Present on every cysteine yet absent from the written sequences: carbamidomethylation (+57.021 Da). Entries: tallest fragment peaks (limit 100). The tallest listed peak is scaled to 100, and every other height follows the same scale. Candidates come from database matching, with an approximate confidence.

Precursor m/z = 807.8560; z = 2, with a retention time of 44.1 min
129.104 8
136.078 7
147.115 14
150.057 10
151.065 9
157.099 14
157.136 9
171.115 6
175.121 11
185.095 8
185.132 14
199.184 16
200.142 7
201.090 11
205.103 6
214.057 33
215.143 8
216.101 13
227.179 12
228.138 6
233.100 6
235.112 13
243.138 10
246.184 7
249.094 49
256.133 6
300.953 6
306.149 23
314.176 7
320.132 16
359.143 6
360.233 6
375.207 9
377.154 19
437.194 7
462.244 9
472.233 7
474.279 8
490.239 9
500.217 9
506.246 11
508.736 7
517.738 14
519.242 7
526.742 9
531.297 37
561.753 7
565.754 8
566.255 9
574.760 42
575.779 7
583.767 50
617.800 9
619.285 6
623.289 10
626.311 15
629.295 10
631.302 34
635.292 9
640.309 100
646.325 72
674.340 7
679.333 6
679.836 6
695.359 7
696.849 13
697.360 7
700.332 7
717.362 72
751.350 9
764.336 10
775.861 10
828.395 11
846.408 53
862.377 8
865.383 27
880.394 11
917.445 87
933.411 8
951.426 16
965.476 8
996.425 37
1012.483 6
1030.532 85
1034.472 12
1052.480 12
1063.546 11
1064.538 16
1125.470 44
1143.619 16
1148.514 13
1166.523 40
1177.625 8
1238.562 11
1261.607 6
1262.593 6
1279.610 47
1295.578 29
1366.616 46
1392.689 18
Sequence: TM(+15.99)AGLEMTEEMAER
Certainty: 99%
Modified residues: oxidation on M2 | Formula: C63H107N17O26S3 | Theoretical neutral mass: 1613.6735 Da | Precursor mass error: +14.8 ppm | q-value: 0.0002 | Source protein: Fe-S cluster assembly ATPase SufC (sufC, A0A291KH10) | Position in protein: 129-142 | Protein's organism: Brochothrix thermosphacta | Observed mass: 1613.697 Da
Fragment ions: [(175.121, "y1"), (185.095, "b2-CH4SO"), (249.094, "b2"), (256.133, "b3-CH4SO"), (320.132, "b3"), (359.143, "b4-H2O"), (375.207, "y3"), (377.154, "b4"), (462.244, "a5"), (472.233, "b5-H2O"), (490.239, "b5"), (506.246, "y4"), (619.285, "b6"), (635.292, "y5"), (764.336, "y6"), (775.861, "parent-CH4SO++"), (865.383, "y7"), (996.425, "y8"), (1125.470, "y9"), (1238.562, "y10"), (1295.578, "y11"), (1366.616, "y12")]

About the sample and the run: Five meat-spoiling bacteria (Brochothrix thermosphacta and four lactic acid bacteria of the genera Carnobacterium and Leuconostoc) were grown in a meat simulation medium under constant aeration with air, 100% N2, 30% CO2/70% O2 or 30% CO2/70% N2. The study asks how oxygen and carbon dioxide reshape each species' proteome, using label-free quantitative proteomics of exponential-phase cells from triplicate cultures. Experimental condition: material: bacterial cells; medium: meat simulation medium; time: exponential growth phase. Digested with trypsin. Precursors were fragmented using HCD; instrument: Q Exactive HF-X.